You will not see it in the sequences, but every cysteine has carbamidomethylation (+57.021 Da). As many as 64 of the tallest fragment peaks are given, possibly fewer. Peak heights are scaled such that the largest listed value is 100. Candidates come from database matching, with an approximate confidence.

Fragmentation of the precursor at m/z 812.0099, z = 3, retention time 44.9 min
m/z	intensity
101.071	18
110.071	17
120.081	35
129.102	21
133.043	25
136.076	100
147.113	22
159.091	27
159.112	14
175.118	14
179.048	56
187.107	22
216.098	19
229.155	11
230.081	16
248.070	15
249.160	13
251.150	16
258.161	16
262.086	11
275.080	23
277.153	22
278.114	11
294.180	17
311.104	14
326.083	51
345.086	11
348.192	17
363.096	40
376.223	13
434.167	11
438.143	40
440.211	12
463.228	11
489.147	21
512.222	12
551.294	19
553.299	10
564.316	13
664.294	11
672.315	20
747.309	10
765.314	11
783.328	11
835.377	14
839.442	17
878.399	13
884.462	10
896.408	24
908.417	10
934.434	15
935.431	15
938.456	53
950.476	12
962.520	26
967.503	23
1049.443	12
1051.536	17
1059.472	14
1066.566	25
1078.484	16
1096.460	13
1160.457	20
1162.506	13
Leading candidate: IHDENSSLYNTPPCFGIYM[Oxidation]C [high, 90%]
Share of listed intensity explained: 36%
Backbone bonds with an ion: 8 of 19
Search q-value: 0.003
Termini: one end was not made by the enzyme
Fragment matches: 110.071 is imm H; 120.081 is imm F; 133.043 is imm C(cam); 136.076 is imm Y; 179.048 is y_1; 251.150 is b_2; 262.086 is y_2-64; 326.083 is y_2; 489.147 is y_3; 672.315 is int. PPCFGI; 765.314 is b_7-18; 783.328 is b_7; 878.399 is b_8-18; 896.408 is b_8; 1059.472 is b_9; 1096.460 is y_9-64; 1160.457 is y_9

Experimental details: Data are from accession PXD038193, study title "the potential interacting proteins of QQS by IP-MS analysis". This one is from Arabidopsis thaliana. Sample details: material: anthers; time: flower stage 12-15; genotype: wild type; extract: anti-FLAG immunoprecipitation. The digesting enzyme was trypsin. The instrument was LTQ, and the fragmentation method was HCD.